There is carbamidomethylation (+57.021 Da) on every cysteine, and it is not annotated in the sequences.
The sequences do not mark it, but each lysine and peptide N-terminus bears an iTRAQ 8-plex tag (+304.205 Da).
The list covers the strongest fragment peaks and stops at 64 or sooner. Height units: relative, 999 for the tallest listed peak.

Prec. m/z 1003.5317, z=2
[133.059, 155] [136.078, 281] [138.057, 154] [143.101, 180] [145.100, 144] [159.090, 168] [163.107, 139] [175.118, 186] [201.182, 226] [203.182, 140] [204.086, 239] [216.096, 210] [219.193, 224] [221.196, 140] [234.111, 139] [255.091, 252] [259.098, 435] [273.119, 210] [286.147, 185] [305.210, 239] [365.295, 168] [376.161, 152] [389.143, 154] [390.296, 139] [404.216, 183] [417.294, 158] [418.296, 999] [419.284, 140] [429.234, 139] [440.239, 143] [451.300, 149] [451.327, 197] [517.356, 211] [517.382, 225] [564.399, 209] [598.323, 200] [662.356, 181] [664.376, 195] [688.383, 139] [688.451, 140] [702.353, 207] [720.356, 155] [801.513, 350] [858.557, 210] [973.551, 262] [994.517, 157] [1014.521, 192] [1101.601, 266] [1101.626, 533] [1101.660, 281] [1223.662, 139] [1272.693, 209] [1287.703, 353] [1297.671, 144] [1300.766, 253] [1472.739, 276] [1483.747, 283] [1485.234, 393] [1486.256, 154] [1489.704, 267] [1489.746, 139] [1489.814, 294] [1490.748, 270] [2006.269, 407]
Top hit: IVGNIGDQWSDILGTN (0.99)
Modifications: only the fixed ones
Precursor mass error: +3.3 ppm
Explained intensity: 37%
Bonds covered: 10 of 15
Peptide ends: one end was not made by the enzyme
Assigned peaks: 133.06 y1; 234.11 y2; 404.22 y4; 1489.70 y14; 418.30 b1; 517.36 b2; 801.51 b5; 973.55 b7; 1101.63 b8; 1287.70 b9; 1489.75 b11; 216.10 y2-H2O; 273.12 y3-H2O; 1472.74 b11-NH3; 390.30 a1; 994.52 prec-H2O^2; 389.14 internal WSD; 429.23 internal SDIL; 159.09 W immonium; 305.21 tag ion

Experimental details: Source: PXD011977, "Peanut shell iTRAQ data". Biological source: Arachis hypogaea. Cleavage enzyme: trypsin. The instrument used was TripleTOF 5600.